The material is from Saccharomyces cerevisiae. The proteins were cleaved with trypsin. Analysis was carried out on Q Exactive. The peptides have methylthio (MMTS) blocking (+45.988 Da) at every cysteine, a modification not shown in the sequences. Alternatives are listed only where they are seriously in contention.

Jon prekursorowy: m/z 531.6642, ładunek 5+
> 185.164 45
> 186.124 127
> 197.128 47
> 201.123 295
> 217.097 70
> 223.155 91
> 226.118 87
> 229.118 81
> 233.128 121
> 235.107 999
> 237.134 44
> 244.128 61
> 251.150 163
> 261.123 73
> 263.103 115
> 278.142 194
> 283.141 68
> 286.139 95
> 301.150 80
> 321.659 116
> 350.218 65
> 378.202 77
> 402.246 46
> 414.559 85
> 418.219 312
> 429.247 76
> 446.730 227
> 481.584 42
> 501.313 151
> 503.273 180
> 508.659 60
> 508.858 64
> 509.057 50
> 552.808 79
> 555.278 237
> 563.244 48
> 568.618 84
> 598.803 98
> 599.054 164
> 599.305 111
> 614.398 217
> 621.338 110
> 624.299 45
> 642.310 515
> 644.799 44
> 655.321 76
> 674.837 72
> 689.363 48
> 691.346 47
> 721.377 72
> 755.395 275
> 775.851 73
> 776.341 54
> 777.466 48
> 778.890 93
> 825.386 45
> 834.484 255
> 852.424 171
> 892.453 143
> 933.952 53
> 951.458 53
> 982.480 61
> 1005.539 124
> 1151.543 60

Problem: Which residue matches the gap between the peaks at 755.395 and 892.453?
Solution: The gap comes to 137.058. The residue that fits is histidine (H), residue mass 137.059.

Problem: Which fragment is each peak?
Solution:
418.219,y3
555.278,y4
278.142,y4++
642.310,y5
321.659,y5++
755.395,y6
378.202,y6++
892.453,y7
446.730,y7++
1005.539,y8
503.273,y8++
552.808,y9++
621.338,y10++
414.559,y10+++
721.377,y12++
778.890,y13++
852.424,y14++
568.618,y14+++
933.952,y15++
982.480,y16++
655.321,y16+++
508.659,y21^5
263.103,b2
563.244,b5
691.346,b6
951.458,b8
775.851,b13++
825.386,b14++
624.299,y5-H2O
235.107,a2
186.124,internal GK
201.123,internal IS
223.155,internal IH-CO
233.128,internal PY-CO
237.134,internal HV
244.128,internal KD
251.150,internal IH
261.123,internal PY
301.150,internal GKD
350.218,internal HVI
429.247,internal GKDK
508.858,y21^5 M+1
509.057,y21^5 M+2

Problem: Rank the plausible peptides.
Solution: DFGKDKPYFDAEHVIHISHGWR
Posterior probability: 99%